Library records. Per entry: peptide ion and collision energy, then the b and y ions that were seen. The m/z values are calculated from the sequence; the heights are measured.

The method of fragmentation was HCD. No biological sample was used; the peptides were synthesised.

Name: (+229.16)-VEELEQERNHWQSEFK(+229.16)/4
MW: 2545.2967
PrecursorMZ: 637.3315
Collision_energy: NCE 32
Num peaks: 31
262.176 1 y2²⁺
329.239 2 b1
376.276 29 y1
434.242 1 y5²⁺
458.281 3 b2
498.590 5 b10³⁺
523.344 33 y2
527.282 3 y6²⁺
560.616 19 b11³⁺
573.292 1 y11³⁺
587.324 11 b3
603.302 35 b12³⁺
621.830 3 b8²⁺
632.313 10 b13³⁺
652.387 15 y3
654.001 2 y13³⁺
675.327 12 b14³⁺
678.852 14 b9²⁺
700.408 6 b4
724.350 3 b15³⁺
730.883 1 y9²⁺
739.419 56 y4
747.381 100 b10²⁺
795.405 2 y10²⁺
829.450 4 b5
840.421 16 b11²⁺
859.434 3 y11²⁺
867.477 14 y5
904.450 5 b12²⁺
923.955 2 y12²⁺
1012.487 2 b14²⁺

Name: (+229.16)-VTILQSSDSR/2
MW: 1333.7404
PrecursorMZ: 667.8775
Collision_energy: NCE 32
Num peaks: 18
175.119 7 y1
262.151 100 y2
329.239 19 b1
377.178 1 y3
430.286 13 b2
464.210 1 y4
543.370 17 b3
551.242 3 y5
656.454 18 b4
679.301 4 y6
784.513 12 b5
792.385 9 y7
871.545 5 b6
905.469 6 y8
958.577 2 b7
1006.516 25 y9
1073.604 45 b8
1160.636 3 b9

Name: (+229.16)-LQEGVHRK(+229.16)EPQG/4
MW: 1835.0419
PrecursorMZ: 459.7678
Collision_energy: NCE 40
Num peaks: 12
301.151 6 y3
343.254 100 b1
471.313 70 b2
512.640 6 b9³⁺
540.809 28 y7²⁺
544.991 8 b10³⁺
590.343 11 y8²⁺
600.355 21 b3
618.854 23 y9²⁺
657.377 37 b4
683.375 15 y10²⁺
787.451 7 y5

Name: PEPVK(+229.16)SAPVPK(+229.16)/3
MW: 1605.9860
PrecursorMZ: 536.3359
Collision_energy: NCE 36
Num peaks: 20
227.103 26 b2
237.168 6 y2²⁺
324.155 3 b3
335.228 1 y4²⁺
376.276 7 y1
390.744 5 b5²⁺
434.260 3 b6²⁺
469.779 7 b7²⁺
473.328 100 y2
518.305 2 b8²⁺
572.397 4 y3
592.892 8 y7²⁺
642.426 5 y8²⁺
669.450 43 y4
690.953 33 y9²⁺
740.487 3 y5
755.474 3 y10²⁺
780.482 1 b5
827.519 3 y6
938.551 2 b7

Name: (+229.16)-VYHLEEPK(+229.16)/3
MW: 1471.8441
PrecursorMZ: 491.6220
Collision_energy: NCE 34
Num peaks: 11
315.184 100 b3²⁺
371.726 14 b4²⁺
376.276 22 y1
436.247 25 b5²⁺
473.328 82 y2
492.302 72 b2
500.769 13 b6²⁺
602.371 14 y3
629.361 11 b3
731.414 37 y4
844.498 16 y5

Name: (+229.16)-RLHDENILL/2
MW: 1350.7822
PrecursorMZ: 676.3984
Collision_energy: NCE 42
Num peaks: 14
132.102 1 y1
245.186 3 y2
376.224 45 b4²⁺
386.271 6 b1
440.746 28 b5²⁺
483.766 32 y8²⁺
497.767 100 b6²⁺
499.355 1 b2
554.309 7 b7²⁺
636.414 3 b3
751.441 8 b4
880.484 3 b5
966.525 5 y8
994.527 16 b6

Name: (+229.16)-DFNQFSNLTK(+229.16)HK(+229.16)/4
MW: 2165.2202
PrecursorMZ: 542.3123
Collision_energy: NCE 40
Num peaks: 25
257.171 10 y2²⁺
290.869 2 y3³⁺
324.552 4 y4³⁺
345.197 72 b1
362.246 1 y5³⁺
376.276 53 y1
400.261 1 y6³⁺
429.271 3 y7³⁺
435.800 28 y3²⁺
478.294 2 y8³⁺
486.324 74 y4²⁺
492.266 94 b2
513.335 53 y2
542.866 34 y5²⁺
599.887 45 y6²⁺
606.308 100 b3
643.403 90 y7²⁺
716.937 20 y8²⁺
734.367 90 b4
870.593 3 y3
881.435 8 b5
911.522 2 y11²⁺
968.468 5 b6
971.640 4 y4
1082.510 6 b7

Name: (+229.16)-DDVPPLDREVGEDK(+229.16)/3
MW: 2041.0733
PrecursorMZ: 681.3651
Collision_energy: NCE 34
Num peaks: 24
345.197 18 b1
376.276 54 y1
388.721 1 y5²⁺
460.224 100 b2
491.303 13 y2
531.293 79 y7²⁺
559.292 55 b3
569.309 14 b8²⁺
588.807 3 y8²⁺
620.345 6 y3
633.830 7 b9²⁺
656.345 4 b4
677.367 20 y4
683.364 2 b10²⁺
693.875 4 y10²⁺
711.875 1 b11²⁺
742.401 29 y11²⁺
776.435 10 y5
791.936 35 y12²⁺
833.910 17 b13²⁺
849.449 7 y13²⁺
866.482 3 b6
905.478 5 y6
981.509 7 b7

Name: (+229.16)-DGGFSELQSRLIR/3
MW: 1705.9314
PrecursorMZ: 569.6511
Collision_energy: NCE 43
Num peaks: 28
175.119 100 y1
279.198 2 y4²⁺
288.203 15 y2
322.714 5 y5²⁺
345.197 21 b1
386.743 4 y6²⁺
401.287 19 y3
402.219 10 b2
443.285 31 y7²⁺
459.240 60 b3
507.806 2 y8²⁺
551.322 5 y9²⁺
606.308 45 b4
624.857 2 y10²⁺
644.420 2 y5
653.367 3 y11²⁺
653.833 17 b10²⁺
681.878 34 y12²⁺
693.341 28 b5
710.375 4 b11²⁺
766.917 5 b12²⁺
772.479 2 y6
822.383 35 b6
885.563 1 y7
935.467 4 b7
1063.526 2 b8
1101.637 1 y9
1150.558 1 b9

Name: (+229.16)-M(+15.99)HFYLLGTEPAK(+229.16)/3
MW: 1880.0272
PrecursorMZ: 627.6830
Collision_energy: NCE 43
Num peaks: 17
257.636 31 b2²⁺
272.686 15 y3²⁺
331.170 77 b3²⁺
376.276 71 y1
377.206 14 b1
412.702 46 b4²⁺
447.313 49 y2
469.244 9 b5²⁺
514.265 93 b2
544.366 100 y3
661.333 30 b3
673.408 6 y4
774.456 3 y5
824.396 16 b4
831.477 12 y6
937.480 3 b5
944.561 2 y7

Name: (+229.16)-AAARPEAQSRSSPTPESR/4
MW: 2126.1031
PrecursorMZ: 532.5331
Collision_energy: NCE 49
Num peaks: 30
175.119 54 y1
244.627 6 y4²⁺
262.151 100 y2
300.195 15 b4²⁺
301.207 36 b1
348.721 2 b5²⁺
372.244 60 b2
391.194 9 y3
413.243 23 b6²⁺
423.240 5 b10³⁺
443.282 31 b3
448.761 11 b7²⁺
452.251 3 b11³⁺
481.262 7 b12³⁺
488.246 48 y4
512.790 15 b8²⁺
547.295 7 b14³⁺
552.276 2 y10²⁺
556.307 12 b9²⁺
589.294 13 y5
599.383 2 b4
616.305 2 y11²⁺
651.823 6 y12²⁺
677.873 3 b11²⁺
686.347 24 y6
716.345 5 y13²⁺
764.871 7 y14²⁺
773.379 9 y7
860.411 13 y8
1111.606 2 b9

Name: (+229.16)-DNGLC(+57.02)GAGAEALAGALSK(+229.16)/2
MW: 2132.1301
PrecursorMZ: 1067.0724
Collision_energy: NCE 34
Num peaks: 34
345.197 61 b1
376.276 64 y1
459.240 33 b2
463.308 100 y2
516.262 35 b3
576.392 54 y3
629.346 64 b4
647.429 25 y4
704.450 78 y5
775.488 73 y6
789.376 42 b5
846.398 29 b6
888.572 31 y7
917.435 50 b7
959.609 43 y8
974.456 23 b8
1045.493 29 b9
1088.651 25 y9
1159.688 12 y10
1174.536 44 b10
1216.710 41 y11
1245.573 38 b11
1287.747 11 y12
1344.768 29 y13
1358.657 32 b12
1429.694 22 b13
1486.716 10 b14
1504.799 19 y14
1557.753 11 b15
1617.883 3 y15
1670.837 7 b16
1674.905 5 y16
1757.869 3 b17
1788.948 6 y17

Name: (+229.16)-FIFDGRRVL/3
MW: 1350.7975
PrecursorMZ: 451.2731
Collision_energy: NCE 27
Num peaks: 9
132.102 2 y1
300.701 100 y5²⁺
358.214 16 y6²⁺
377.239 5 b1
431.748 1 y7²⁺
488.290 2 y8²⁺
490.323 16 b2
637.391 7 b3
752.418 36 b4